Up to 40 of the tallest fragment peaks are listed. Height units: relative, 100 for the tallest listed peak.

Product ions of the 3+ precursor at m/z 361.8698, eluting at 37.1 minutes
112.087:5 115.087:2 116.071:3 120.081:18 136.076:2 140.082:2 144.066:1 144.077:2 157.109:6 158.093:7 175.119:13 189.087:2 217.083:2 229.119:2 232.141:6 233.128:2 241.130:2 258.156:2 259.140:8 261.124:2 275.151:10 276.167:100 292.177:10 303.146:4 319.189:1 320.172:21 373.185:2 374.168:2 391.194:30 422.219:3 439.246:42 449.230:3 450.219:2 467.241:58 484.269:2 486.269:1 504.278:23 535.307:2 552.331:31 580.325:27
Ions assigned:
y1 175.12
y2 276.17
y3 391.19
y4 504.28
b2 320.17
b3 467.24
b4 580.33
y1-H2O 157.11
y1-NH3 158.09
y2-H2O 258.16
y2-NH3 259.14
y3-H2O 373.19
y3-NH3 374.17
y4-H2O 486.27
b2-NH3 303.15
b3-H2O 449.23
b3-NH3 450.22
a2 292.18
a3 439.25
a4 552.33
internal DT-CO 189.09
internal DT 217.08
internal LD 229.12
R-NH3 immonium 112.09
F immonium 120.08
Y immonium 136.08
Hits:
* RYFILDTR: 0.99
Mods: none
Precursor mass error: +0.3 ppm
Explained intensity: 91%
Bonds covered: 6 of 7
From protein: Pleckstrin homology domain-containing family A member 1 (PLEKHA1, Q9HB21)
Protein positions: 28-35
Order taken from the database: R1-Y2

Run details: Organism of origin: Homo sapiens. The proteins underwent trypsin digestion. The method of fragmentation was HCD.